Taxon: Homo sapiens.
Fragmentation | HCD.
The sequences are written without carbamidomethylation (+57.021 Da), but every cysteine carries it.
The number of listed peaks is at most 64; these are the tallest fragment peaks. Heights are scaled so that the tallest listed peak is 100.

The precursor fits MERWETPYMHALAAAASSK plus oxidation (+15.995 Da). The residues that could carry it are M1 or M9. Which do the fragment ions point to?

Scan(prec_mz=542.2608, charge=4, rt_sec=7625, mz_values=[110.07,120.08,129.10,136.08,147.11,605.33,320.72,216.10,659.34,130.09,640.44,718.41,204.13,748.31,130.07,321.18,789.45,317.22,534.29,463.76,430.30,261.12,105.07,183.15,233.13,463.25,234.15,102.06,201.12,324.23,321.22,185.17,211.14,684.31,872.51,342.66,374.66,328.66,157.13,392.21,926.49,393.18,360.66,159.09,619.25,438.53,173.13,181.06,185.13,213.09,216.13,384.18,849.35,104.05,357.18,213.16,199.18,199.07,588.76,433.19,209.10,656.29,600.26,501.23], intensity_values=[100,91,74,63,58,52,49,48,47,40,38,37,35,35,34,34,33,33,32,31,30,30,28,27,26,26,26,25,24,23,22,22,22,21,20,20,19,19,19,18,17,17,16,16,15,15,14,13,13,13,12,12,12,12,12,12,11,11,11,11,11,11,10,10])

Assigned site M1: M(ox)ERWETPYMHALAAAASSK. Putting the modification on M1 matches b5^2 at 374.66, y13^2 at 659.34 and b5 at 748.31; putting it on M9 does not.

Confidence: secure, 99%
Peaks accounted for:
ion	m/z
Imm-E	102.06
Imm-M	104.05
Imm-H	110.07
y1-H2O	129.10
y1-NH3	130.09
Imm-Y	136.08
y1	147.11
internal AL-CO	157.13
Imm-W	159.09
internal AL	185.13
internal HA	209.10
b2-CH4SO	213.09
y2-H2O	216.13
internal PY-CO	233.13
y2	234.15
internal PY	261.12
y3	321.18
b5^2	374.66
y4	392.21
b3	433.19
y5	463.25
y10^2	463.76
y6	534.29
internal PYMHA	600.26
y7	605.33
y13^2	659.34
y8	718.41
b5	748.31
y9	789.45